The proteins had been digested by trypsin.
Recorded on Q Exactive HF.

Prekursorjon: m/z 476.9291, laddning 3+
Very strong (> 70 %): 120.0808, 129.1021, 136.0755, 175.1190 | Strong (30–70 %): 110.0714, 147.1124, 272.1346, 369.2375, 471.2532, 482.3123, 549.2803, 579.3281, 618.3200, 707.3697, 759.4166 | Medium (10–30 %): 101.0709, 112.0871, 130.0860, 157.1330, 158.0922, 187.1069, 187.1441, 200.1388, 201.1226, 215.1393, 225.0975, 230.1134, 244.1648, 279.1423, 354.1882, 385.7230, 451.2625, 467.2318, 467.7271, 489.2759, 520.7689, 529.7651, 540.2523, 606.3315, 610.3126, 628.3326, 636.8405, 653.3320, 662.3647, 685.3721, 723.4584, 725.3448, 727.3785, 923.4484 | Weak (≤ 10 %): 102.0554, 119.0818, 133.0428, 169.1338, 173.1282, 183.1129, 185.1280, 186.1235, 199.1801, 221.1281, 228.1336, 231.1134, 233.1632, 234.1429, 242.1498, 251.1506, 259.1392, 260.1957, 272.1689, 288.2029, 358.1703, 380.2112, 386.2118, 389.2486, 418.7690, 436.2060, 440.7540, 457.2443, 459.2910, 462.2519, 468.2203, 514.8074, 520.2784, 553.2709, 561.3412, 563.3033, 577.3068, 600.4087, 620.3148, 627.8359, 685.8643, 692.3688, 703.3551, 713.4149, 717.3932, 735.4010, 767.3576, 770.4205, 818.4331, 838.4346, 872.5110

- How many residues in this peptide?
  A total of 11 residues.

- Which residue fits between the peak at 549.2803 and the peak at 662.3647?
  It works out to 113.0844, which fits leucine or isoleucine (L/I) (residue mass 113.0841).

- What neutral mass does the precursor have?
  Mass (neutral) 1427.765 Da, computed as (m/z − 1.00728) × 3.

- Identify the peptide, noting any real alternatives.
  RDERLPIC(+57.02)LTR
Match probability: 99%
Lower-ranked matches: none

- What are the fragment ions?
  y1+ = 175.1190; y3+ = 389.2486; y4+ = 549.2803; y5+ = 662.3647; y6+ = 759.4166; y6++ = 380.2112; y7+ = 872.5110; y8++ = 514.8074; y9++ = 579.3281; y10++ = 636.8405; b2+ = 272.1346; b4++ = 279.1423; b7++ = 440.7540; b8++ = 520.7689; b9++ = 577.3068; b10++ = 627.8359; y1-NH3+ = 158.0922; y2-NH3+ = 259.1392; y3-H2O++ = 186.1235; y10-NH3++ = 628.3326; b4-NH3+ = 540.2523; b5-NH3+ = 653.3320; precursor-NH3+++ = 471.2532; E immonium = 102.0554; R-NH3 immonium = 112.0871; C(cam) immonium = 133.0428

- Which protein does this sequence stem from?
  Cytosolic purine 5'-nucleotidase (100121482, A0A7M7M201), residues 295 to 305.